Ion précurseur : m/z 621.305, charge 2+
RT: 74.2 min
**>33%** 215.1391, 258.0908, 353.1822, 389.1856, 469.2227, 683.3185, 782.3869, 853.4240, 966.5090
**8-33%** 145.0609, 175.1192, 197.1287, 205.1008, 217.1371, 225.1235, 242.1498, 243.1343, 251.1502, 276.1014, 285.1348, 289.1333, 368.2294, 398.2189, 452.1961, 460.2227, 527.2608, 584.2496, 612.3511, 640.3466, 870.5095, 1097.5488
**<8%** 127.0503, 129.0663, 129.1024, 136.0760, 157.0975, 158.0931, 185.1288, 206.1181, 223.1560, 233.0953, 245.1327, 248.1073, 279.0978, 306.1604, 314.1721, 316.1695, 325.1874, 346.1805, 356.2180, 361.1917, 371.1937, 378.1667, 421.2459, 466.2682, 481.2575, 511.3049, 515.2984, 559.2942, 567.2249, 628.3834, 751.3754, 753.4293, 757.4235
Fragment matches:
136.0760,Imm-Y
145.0609,b(1)
158.0931,y(1)-NH3
175.1192,y(1)
185.1288,int(LA)
217.1371,int(ML-CO)
245.1327,int(ML)
248.1073,a(2)
258.0908,b(2)-H2O
276.1014,b(2)
279.0978,int(DY)
289.1333,y(2)-NH3
306.1604,y(2)
314.1721,int(VVD)
316.1695,int(MLA)
361.1917,a(3)
378.1667,int(VDY)
389.1856,b(3)
452.1961,y(3)-NH3
460.2227,b(4)
469.2227,y(3)
559.2942,b(5)
567.2249,y(4)-NH3
584.2496,y(4)
640.3466,b(6)-H2O
683.3185,y(5)
782.3869,y(6)
853.4240,y(7)
966.5090,y(8)
1097.5488,y(9)
Sequence: [Carbamyl]-TMLAVVDYMR, 99%
Mods: carbamylation on the N-terminus
Elemental formula: C53H88N14O16S2
Monoisotopic mass: 1240.5944 Da
Bond coverage: 9 of 9
From protein: Serine-protein kinase ATM (ATM, Q13315)
Organism: Homo sapiens

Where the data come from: Sample origin: Homo sapiens. Recorded for this sample: clinical group: histologically normal; time: adult; material: CD4+ T cells; extract: basic reversed-phase peptide fractionation; method: basic reversed-phase fractionation, LTQ Orbitrap Elite; fraction: 15. Cleavage enzyme: trypsin. The experiment used HCD for fragmentation.